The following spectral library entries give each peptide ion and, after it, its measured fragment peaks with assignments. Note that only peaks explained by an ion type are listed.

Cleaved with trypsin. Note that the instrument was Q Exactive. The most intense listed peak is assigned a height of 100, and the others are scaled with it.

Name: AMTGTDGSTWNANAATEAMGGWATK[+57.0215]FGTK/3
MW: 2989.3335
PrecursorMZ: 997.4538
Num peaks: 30
231.098 3 internal-TE
242.114 2 internal-TGT-H2O
260.125 2 internal-TGT
287.171 2 y3-H2O
301.130 2 internal-WN
304.134 4 b3
305.183 8 y3
361.155 2 b4
371.168 5 internal-NANA
372.166 2 internal-WNA
375.151 2 internal-TGTD
402.178 3 internal-TWN
444.193 4 b5-H2O
452.250 21 y4
555.290 5 y10²⁺
637.366 12 y5
738.418 31 y6
809.453 32 y7
995.528 13 y8
1052.557 19 y9
1085.016 6 y20²⁺
1109.575 100 y10
1222.595 5 y11-H2O
1240.616 54 y11
1311.660 31 y12
1440.688 19 y13
1541.742 31 y14
1612.784 36 y15
1683.810 14 y16
1797.844 8 y17
How sure: 0.90

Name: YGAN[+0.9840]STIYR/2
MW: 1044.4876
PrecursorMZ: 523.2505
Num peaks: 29
74.060 1 imm(T)
86.097 27 imm(L/I)
101.072 5 internal-GA-CO
112.087 1 imm(R-NH3)
129.066 7 internal-GA
136.076 100 imm(Y)
158.093 2 y1-NH3
159.077 2 internal-AN[+0.9840]-CO
175.119 13 y1
187.072 5 internal-AN[+0.9840]
193.098 12 a2
221.092 37 b2
249.160 7 internal-IY-CO
277.155 2 internal-IY
292.130 2 b3
321.156 5 y2-NH3
338.183 6 y2
434.241 2 y3-NH3
451.267 5 y3
552.316 11 y4
621.339 2 y5-H2O
639.346 42 y5
736.361 1 y6-H2O
737.346 5 y6-NH3
754.374 41 y6
807.397 1 y7-H2O
825.411 21 y7
864.430 3 y8-H2O
882.432 39 y8
How sure: 0.99

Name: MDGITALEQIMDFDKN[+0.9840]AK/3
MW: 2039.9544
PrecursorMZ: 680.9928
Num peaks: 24
147.113 26 y1
201.124 9 y2-NH3
218.150 56 y2
219.080 31 a2
247.075 67 b2
254.151 19 internal-GIT-H2O
272.162 10 internal-GIT
286.177 18 internal-ITA
304.097 99 b3
333.177 40 y3
343.199 10 internal-GITA
353.184 22 y6-H2O²⁺
461.273 36 y4
506.227 22 internal-DFDK
509.171 9 internal-MDFD
576.305 9 y5
723.372 35 y6
838.393 38 y7
969.434 100 y8
1082.520 59 y9
1192.562 12 y10-H2O
1210.577 16 y10
1321.625 11 y11-H2O
1339.625 36 y11
How sure: 0.99